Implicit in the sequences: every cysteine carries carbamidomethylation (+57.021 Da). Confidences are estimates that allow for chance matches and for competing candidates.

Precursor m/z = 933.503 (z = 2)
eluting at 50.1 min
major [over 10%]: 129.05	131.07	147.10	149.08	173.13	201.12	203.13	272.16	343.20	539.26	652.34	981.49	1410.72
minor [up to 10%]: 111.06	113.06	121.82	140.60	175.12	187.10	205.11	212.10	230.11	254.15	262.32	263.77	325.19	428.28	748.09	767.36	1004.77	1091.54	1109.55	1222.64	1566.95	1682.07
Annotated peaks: y1 (175.12), y4 (539.26), y5 (652.34), y6 (767.36), y8 (981.49), y9 (1109.55), y10 (1222.64), y12 (1410.72), b2 (201.12), b3 (272.16), b4 (343.20), y9-H2O (1091.54), b3-H2O (254.15), b4-H2O (325.19), a2 (173.13), int QT-H2O (212.10), int QT (230.11)
Best candidate: SLAALSTLQTLDLSYNR
P(correct): 0.99
Modified residues: none | Monoisotopic mass: 1864.9894 Da | Share of listed intensity explained: 48% | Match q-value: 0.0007 | Taxon: Oryza sativa | Observed mass: 1864.991 Da | Residues the ladder does not order: S1-L2, S6-T7, T10-L11, S14-N16

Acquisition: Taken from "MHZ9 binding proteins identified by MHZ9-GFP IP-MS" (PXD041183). Sample species: Oryza sativa. Experimental condition: material: etiolated seedlings; treatment: ethylene; dose: 10 μL/L; time: 8 h ethylene, 2-day-old seedlings; extract: GFP-Trap immunoprecipitation. The proteins had been digested by trypsin. What were the spectra measured on? Q Exactive.